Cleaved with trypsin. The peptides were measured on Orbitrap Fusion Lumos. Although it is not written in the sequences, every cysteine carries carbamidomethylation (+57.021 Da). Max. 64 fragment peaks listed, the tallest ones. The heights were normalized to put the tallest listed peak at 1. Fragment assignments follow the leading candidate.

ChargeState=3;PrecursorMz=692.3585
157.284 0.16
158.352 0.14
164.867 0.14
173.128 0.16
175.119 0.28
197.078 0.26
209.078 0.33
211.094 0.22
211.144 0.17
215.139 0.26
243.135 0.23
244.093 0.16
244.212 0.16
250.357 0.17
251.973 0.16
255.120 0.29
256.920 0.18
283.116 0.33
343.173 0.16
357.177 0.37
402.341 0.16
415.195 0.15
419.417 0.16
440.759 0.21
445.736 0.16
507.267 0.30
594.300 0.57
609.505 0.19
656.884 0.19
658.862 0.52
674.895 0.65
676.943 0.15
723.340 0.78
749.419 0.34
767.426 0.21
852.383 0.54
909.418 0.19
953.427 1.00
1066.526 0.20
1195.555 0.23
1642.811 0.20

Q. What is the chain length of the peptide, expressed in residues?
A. The peptide has 18 residues.

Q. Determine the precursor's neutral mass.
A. 2074.054 Da, the result of (m/z minus 1.00728) times 3.

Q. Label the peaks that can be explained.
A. y1 = 175.119, y4 = 507.267, y5 = 594.300, y6 = 723.340, y7 = 852.383, y8 = 953.427, y9 = 1066.526, y10 = 1195.555, b2 = 244.093, b3 = 357.177, b7 = 767.426, y3-NH3 = 343.173, b7-H2O = 749.419, int PI = 211.144, int IT = 215.139, int LE = 243.135

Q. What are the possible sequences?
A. QDLISPILEITEESFNAR
Match probability: 99%

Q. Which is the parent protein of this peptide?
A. Sec7 domain protein (EHI_024590, C4M0K1), residues 51 to 68.

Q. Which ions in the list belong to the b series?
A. b2, b3 and b7.